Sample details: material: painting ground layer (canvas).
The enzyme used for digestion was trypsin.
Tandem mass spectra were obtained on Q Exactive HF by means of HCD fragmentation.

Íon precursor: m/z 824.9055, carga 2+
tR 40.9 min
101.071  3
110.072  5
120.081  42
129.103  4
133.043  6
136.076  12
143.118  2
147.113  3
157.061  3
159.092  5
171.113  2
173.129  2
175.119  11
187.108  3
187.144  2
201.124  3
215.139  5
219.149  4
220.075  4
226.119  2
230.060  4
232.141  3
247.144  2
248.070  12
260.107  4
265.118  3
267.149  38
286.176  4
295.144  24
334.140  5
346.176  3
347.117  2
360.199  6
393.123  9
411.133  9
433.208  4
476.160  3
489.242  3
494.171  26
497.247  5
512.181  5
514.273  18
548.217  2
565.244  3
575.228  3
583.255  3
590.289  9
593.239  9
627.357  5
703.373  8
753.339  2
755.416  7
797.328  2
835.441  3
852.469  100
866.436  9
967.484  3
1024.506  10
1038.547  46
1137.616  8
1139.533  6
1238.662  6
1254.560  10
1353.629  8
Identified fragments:
175.12,y1 +R
360.20,y4 +GGA
514.27,y6 +PG
627.36,y7 +L
755.42,y9 +GA
852.47,y10 +P
1038.55,y11 +W
1137.62,y12 +V
1238.66,y13 +T
248.07,b2 +C[Carbamidomethyl]S
411.13,b3 +Y
512.18,b4 +T
797.33,b6 +VW
497.25,y6-NH3
835.44,y10-NH3
230.06,b2-H2O
393.12,b3-H2O
494.17,b4-H2O
593.24,b5-H2O
133.04,a1
220.08,a2
173.13,TV-CO internal
201.12,TV internal
226.12,PGA internal
265.12,YT internal
136.08,Imm-Y
159.09,Imm-W
Interpretation: C[Carbamidomethyl]SYTVWPGALPGGGAR [99%]
Calculated monoisotopic mass: 1647.7828 Da; Precursor error: +8.3 ppm; Matched intensity: 57%; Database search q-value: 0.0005; Measured neutral mass: 1647.796 Da; Order not shown by the fragments: C1-S2, G8-A9, P11-G12, G13-A15